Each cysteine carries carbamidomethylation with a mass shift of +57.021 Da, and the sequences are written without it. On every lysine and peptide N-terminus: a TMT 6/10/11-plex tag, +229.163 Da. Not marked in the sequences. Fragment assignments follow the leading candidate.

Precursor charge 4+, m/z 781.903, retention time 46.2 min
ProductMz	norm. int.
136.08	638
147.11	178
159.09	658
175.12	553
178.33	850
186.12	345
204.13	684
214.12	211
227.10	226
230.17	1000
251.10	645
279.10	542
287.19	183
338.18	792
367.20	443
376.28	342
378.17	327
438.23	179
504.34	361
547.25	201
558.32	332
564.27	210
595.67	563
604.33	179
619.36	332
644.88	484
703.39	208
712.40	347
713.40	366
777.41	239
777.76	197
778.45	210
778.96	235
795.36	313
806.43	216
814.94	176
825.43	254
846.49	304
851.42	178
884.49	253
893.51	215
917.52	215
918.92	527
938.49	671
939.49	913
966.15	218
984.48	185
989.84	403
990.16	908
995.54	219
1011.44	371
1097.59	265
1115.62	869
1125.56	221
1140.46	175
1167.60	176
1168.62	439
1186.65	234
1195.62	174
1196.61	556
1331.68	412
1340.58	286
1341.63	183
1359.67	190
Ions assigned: y1 (175.12); y2 (338.18); y4 (564.27); y7 (795.36); y9 (1011.44); y10 (1140.46); y12 (1340.58); y17++ (918.92); b1 (287.19); b4 (604.33); b5 (703.39); b8++ (644.88); b13+++ (595.67); b18+++ (777.41); b19+++ (806.43); b20+++ (825.43); y4-NH3 (547.25); b11-NH3++ (778.45); b13-NH3++ (884.49); Y immonium (136.08); whole tag (230.17)
Peptide candidates: {"GPGYVLKDGARPDVTESESGSPEYR": "99%"}
Mods: only the fixed ones
Elemental formula: C130[13C]8H216N34[15N]2O46
Share of listed intensity explained: 33%
Bond coverage: 13 of 24
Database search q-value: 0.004
Observed mass: 3123.583 Da
Order not shown by the fragments: P2-Y4, L6-D8, G9-D13, V14-T15, S17-E18, P22-E23

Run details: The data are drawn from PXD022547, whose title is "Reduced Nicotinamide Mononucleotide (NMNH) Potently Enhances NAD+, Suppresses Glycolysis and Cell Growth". Source organism: Homo sapiens. The protein sample was treated with trypsin for digestion. Acquisition details: instrument Orbitrap Fusion Lumos, fragmentation HCD.